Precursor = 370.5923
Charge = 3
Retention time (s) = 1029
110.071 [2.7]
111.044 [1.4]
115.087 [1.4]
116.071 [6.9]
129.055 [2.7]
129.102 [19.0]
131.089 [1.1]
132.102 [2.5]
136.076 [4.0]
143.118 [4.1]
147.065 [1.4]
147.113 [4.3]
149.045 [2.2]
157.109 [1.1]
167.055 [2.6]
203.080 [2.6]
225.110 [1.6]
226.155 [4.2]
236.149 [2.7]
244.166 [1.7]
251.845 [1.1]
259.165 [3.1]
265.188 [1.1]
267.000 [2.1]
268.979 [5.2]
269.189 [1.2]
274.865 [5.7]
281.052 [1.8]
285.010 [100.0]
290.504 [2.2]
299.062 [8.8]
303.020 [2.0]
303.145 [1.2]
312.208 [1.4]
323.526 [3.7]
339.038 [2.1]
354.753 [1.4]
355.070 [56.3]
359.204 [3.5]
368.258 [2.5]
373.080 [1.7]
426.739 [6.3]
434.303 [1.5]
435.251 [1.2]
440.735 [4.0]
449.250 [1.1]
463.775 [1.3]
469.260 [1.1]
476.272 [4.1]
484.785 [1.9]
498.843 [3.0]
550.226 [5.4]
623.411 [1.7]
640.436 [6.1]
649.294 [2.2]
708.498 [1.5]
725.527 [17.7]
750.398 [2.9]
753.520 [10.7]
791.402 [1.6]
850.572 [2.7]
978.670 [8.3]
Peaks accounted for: y1 +I 132.102 | b2²⁺ +RR 157.109 | b5 +AKK 640.436 | b6 +I 753.520 | b7 +P 850.572 | b8 +K 978.670 | b5-NH3 623.411 | b5-NH3²⁺ 312.208 | b6-H2O²⁺ 368.258 | a6 725.527
Rank 1: RRAKKIPKI
Confidence in the match: probable
Formula: C50H96N18O10
Monoisotopic mass: 1108.7557 Da
Share of listed intensity explained: 15%
Taxon: Homo sapiens
Observed mass: 1108.755 Da
Residues the ladder does not order: A3-K5

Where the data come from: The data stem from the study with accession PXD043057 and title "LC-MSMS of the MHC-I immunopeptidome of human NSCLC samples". The sample is from Homo sapiens. The sample: material: lung tumor tissue; clinical group: non-small cell lung carcinoma; extract: MHC class I immunoprecipitation (W6/32), eluted peptides. The peptides were analyzed without enzymatic digestion. Tandem mass spectra were obtained on orbitrap.